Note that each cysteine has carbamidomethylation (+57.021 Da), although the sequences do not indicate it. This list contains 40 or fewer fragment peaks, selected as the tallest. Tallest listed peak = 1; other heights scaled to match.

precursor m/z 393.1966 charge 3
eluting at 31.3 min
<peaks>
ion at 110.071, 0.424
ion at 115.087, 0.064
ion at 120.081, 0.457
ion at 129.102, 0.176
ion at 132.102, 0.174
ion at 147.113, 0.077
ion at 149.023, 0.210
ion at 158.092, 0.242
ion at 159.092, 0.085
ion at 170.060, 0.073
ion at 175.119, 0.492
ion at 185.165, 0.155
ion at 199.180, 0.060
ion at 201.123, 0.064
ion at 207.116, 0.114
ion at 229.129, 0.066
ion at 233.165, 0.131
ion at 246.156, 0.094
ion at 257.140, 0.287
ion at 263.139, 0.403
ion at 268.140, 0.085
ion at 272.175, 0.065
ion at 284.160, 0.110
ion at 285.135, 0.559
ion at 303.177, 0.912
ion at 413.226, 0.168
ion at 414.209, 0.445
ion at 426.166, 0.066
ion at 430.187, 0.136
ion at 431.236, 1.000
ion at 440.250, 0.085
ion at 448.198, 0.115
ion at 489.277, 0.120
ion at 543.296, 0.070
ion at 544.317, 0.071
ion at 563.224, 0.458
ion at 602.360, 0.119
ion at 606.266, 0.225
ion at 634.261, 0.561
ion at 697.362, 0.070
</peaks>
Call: HFYDALQGAR
Match confidence: 99%
Molecular formula: C53H76N16O15; Calculated monoisotopic mass: 1176.5676 Da; Precursor mass error: +0.3 ppm; Intensity explained: 73%; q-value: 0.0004; Protein: Tryptophan biosynthesis protein TrpCF (trpC, Q8X7B7); Protein positions: 39-48; Precursor neutral mass: 1176.568 Da; Stretches of unproven order: H1-F2
Fragment assignments:
y4	431.24
y3	303.18
b5	634.26
b2	285.14
y1	175.12
b4	563.22
imm. F	120.08
y4-17	414.21
imm. H	110.07
a2	257.14
y1-17	158.09
a5	606.27
y4-18	413.23
b3-18	430.19
b3	448.20
y2	246.16
y5	544.32
y2-17	229.13
int. FYD	426.17

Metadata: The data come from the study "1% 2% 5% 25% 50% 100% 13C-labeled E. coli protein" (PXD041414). Species: Escherichia coli. Sample conditions: material: cells; medium: M9 minimal medium with glucose; extract: TCA-acetone protein extract, FASP tryptic digest; treatment: 13C-glucose labelling; dose: 5% 13C atom abundance. The peptides result from digestion with trypsin. Fragmentation by HCD; spectra measured on Orbitrap Fusion.